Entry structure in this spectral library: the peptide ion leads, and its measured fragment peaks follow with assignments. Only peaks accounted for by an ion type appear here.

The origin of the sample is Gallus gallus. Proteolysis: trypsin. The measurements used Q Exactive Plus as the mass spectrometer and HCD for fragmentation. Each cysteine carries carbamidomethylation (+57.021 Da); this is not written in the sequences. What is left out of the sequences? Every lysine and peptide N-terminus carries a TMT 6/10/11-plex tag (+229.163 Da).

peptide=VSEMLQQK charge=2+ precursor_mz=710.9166
BEGIN PEAKS
217.082   0.021 = int(SE)
230.170   1.000 = whole tag
301.244   0.214 = a1
329.238   0.237 = b1
376.275   0.284 = y1
398.261   0.023 = b2-H2O
416.271   0.081 = b2
487.310   0.023 = y2-NH3
504.335   0.173 = y2
517.320   0.065 = a3
545.312   0.213 = b3
615.367   0.055 = y3-NH3
632.394   0.156 = y3
648.359   0.042 = a4
676.354   0.239 = b4
701.907   0.102 = precursor-H2O++
702.404   0.116 = precursor-NH3++
745.478   0.117 = y4
761.446   0.051 = a5
789.438   0.187 = b5
876.516   0.116 = y5
889.498   0.037 = a6
917.493   0.171 = b6
1005.561   0.061 = y6
1045.549   0.092 = b7
1092.591   0.295 = y7
END PEAKS
Posterior probability: 99%